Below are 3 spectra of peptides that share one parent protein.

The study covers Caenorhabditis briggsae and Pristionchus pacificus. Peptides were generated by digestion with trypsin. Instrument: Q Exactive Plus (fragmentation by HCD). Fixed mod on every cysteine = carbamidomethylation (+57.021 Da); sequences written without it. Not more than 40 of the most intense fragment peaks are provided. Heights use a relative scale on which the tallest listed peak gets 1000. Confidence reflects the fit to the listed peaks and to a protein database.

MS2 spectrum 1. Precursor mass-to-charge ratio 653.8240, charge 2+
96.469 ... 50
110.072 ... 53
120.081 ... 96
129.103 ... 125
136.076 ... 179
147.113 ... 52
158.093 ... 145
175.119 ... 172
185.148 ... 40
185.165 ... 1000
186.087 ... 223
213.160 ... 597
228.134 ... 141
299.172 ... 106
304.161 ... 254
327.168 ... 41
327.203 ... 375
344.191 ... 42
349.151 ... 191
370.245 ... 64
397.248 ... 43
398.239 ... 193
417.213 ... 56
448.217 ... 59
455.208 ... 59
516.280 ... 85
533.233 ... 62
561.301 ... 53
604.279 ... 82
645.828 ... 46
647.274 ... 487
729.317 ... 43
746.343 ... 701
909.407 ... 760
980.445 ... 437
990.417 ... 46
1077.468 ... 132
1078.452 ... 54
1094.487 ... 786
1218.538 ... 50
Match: VLNAYVNNDER
How sure: confident, 99%
Interpreted peaks: [(136.076, "immonium Y"), (158.093, "y(1)-NH3"), (175.119, "y(1)"), (185.165, "a(2)"), (186.087, "int(NA)"), (213.160, "b(2)"), (228.134, "int(LN)"), (299.172, "int(LNA)"), (304.161, "y(2)"), (327.203, "b(3)"), (349.151, "int(NAY)"), (370.245, "a(4)"), (398.239, "b(4)"), (448.217, "int(NAYV)"), (455.208, "y(7)^2"), (533.233, "y(4)"), (561.301, "b(5)"), (647.274, "y(5)"), (729.317, "y(6)-NH3"), (746.343, "y(6)"), (909.407, "y(7)"), (980.445, "y(8)"), (1077.468, "y(9)-NH3"), (1094.487, "y(9)")]

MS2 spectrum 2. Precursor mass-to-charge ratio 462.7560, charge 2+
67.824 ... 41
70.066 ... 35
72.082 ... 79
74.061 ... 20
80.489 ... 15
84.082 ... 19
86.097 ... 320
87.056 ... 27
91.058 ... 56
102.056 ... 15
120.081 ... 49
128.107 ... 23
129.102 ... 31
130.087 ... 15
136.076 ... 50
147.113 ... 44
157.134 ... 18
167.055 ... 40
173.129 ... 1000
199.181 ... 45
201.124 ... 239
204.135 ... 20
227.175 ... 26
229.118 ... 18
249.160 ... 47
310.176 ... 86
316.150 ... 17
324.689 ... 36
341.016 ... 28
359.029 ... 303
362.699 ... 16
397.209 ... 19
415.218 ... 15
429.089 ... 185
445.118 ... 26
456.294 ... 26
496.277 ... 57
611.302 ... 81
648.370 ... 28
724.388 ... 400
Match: SILDSVYK
How sure: confident, 98%
Interpreted peaks: [(72.082, "immonium V"), (84.082, "immonium K-NH3"), (86.097, "immonium L/I"), (129.102, "y(1)-H2O"), (130.087, "y(1)-NH3"), (136.076, "immonium Y"), (147.113, "y(1)"), (173.129, "a(2)"), (199.181, "int(IL-CO)"), (201.124, "b(2)"), (227.175, "int(IL)"), (229.118, "int(LD)"), (310.176, "y(2)"), (316.150, "int(LDS)"), (362.699, "y(6)^2"), (415.218, "int(LDSV)"), (496.277, "y(4)"), (611.302, "y(5)"), (724.388, "y(6)")]

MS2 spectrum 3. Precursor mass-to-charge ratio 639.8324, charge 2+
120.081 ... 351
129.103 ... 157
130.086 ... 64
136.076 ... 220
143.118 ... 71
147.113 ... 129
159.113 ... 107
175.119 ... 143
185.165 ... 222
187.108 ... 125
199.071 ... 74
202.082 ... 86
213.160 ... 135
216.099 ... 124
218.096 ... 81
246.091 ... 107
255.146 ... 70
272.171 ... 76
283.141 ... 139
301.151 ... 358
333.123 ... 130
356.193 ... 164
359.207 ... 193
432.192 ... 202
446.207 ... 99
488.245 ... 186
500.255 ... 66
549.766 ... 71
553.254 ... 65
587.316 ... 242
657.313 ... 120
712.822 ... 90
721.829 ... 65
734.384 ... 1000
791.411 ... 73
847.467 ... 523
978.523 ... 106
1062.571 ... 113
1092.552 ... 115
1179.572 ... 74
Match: VSNMIFVESPR
How sure: confident, 99%
Interpreted peaks: [(120.081, "immonium F"), (159.113, "a(2)"), (175.119, "y(1)"), (187.108, "b(2)"), (202.082, "int(SN)"), (218.096, "int(NM-CO)"), (246.091, "int(NM)"), (255.146, "y(2)-NH3"), (272.171, "y(2)"), (283.141, "b(3)-H2O"), (301.151, "b(3)"), (333.123, "int(SNM)"), (359.207, "y(3)"), (432.192, "b(4)"), (446.207, "int(SNMI)"), (488.245, "y(4)"), (587.316, "y(5)"), (734.384, "y(6)"), (791.411, "b(7)"), (847.467, "y(7)"), (1092.552, "y(9)")]

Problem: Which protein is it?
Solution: Carboxypeptidase (WBGene00090070, A0A2A6BFV7, Pristionchus pacificus).